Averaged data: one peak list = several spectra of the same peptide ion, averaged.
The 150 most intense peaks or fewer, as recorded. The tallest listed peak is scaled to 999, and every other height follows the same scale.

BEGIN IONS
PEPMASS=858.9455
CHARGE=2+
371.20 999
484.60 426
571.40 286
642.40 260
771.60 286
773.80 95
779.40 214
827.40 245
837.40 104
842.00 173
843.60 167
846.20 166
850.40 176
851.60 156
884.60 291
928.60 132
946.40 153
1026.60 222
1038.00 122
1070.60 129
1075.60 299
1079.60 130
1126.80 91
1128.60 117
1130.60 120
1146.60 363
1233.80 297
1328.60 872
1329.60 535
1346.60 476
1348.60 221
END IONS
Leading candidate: DSVVM[Oxidation]EGVLEASIPVR (90%)
Modifications: oxidation on M5; Chemical formula: C73H125N19O26S; Stretches of unproven order: D1-V8, P14-R16
Matched peaks:
y(3): 371.20
y(4): 484.60
y(5): 571.40
y(6): 642.40
y(7): 771.60
y(8): 884.60
b(9)-H2O: 928.60
b(9): 946.40
b(10): 1075.60
b(11)-H2O: 1128.60
b(11): 1146.60
b(12): 1233.80
b(13)-H2O: 1328.60
b(13)-H2O 13C: 1329.60
b(13): 1346.60

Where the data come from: The sample under study is from Danio rerio. Acquired with CID fragmentation. Fragments were measured at unit resolution, so match them within 0.5 m/z.